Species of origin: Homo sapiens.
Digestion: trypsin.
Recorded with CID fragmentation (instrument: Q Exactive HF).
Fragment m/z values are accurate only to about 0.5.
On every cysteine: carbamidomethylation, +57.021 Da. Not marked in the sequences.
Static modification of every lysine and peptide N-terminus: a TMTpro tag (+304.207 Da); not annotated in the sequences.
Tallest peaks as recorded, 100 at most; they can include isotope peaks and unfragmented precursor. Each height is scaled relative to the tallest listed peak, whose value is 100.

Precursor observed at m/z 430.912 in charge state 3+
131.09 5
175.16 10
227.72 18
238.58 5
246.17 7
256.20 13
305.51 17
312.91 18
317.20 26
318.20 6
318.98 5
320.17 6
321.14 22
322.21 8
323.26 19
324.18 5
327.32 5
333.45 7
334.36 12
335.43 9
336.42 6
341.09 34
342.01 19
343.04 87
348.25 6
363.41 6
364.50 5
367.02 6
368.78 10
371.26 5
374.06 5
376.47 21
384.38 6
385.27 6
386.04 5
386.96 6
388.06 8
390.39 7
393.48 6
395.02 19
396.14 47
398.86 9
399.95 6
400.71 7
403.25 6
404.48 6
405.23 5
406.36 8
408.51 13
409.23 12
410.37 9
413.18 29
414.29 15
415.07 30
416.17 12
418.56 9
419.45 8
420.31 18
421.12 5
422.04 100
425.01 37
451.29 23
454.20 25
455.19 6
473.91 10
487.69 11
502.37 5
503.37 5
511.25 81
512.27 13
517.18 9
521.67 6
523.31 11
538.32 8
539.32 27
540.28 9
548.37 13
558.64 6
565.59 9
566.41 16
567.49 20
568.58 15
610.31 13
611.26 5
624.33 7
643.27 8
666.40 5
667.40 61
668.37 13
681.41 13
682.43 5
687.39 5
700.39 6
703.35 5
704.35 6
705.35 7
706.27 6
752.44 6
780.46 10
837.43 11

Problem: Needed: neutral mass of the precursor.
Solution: Neutral mass = 3 × (m/z − 1.00728) = 1289.714 Da.

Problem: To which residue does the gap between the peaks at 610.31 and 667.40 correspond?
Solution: The gap comes to 57.09. The residue that fits is glycine (G), residue mass 57.02.

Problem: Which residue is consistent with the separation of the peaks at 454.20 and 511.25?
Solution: The two peaks differ by 57.05; this matches glycine (G), residue mass 57.02.

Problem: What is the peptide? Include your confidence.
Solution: AYAGLGHAAR
Confidence in the match: secure

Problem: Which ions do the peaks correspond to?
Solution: 511.25 is y(5), 667.40 is b(4), 425.01 is precursor-H2O³⁺, 341.09 is y(7)²⁺, 539.32 is b(2), 317.20 is y(3), 454.20 is y(4), 312.91 is y(6)²⁺, 512.27 is y(5) isotope, 610.31 is b(3), 256.20 is y(5)²⁺, 668.37 is b(4) isotope, 681.41 is y(7), 487.69 is b(7)²⁺, 837.43 is b(6), 523.31 is b(8)²⁺, 175.16 is y(1), 780.46 is b(5), 540.28 is b(2) isotope, 246.17 is y(2), 624.33 is y(6), 455.19 is y(4) isotope, 752.44 is y(8), 348.25 is a(1), 682.43 is y(7) isotope, 611.26 is b(3) isotope

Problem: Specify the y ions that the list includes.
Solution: y1, y2, y3, y4, y5, y6, y7 and y8.

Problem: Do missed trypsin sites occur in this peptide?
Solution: No missed cleavages.